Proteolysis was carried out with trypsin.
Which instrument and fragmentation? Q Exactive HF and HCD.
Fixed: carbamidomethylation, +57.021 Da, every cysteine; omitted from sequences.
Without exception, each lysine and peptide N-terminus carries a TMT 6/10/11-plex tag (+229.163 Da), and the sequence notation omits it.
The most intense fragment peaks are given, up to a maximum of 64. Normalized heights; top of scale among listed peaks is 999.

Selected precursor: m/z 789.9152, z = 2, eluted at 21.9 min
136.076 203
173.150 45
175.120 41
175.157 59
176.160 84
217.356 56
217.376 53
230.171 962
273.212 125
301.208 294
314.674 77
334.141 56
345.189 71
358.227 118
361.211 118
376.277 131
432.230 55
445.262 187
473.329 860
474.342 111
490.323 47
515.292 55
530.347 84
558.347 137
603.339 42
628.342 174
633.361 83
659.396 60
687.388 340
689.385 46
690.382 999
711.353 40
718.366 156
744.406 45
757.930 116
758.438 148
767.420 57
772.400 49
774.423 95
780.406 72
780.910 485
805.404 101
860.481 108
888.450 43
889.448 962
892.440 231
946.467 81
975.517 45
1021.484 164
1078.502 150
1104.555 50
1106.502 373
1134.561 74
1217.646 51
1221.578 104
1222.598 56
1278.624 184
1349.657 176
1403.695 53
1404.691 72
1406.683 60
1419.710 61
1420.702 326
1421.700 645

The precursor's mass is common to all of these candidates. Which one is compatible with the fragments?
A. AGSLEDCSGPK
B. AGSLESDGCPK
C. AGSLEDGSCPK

Candidate B, AGSLESDGCPK. Ion matches (b and y): 14 for A, 18 for B and 15 for C.

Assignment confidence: 99%
Interpreted peaks:
230.171 → tag ion
273.212 → a1
301.208 → b1
358.227 → b2
376.277 → y1
445.262 → b3
473.329 → y2
530.347 → a4
558.347 → b4
633.361 → y3
659.396 → a5
687.388 → b5
690.382 → y4
774.423 → b6
780.910 → p-H2O²⁺
805.404 → y5
889.448 → b7
892.440 → y6
946.467 → b8
1021.484 → y7
1078.502 → a9
1106.502 → b9
1134.561 → y8
1278.624 → y10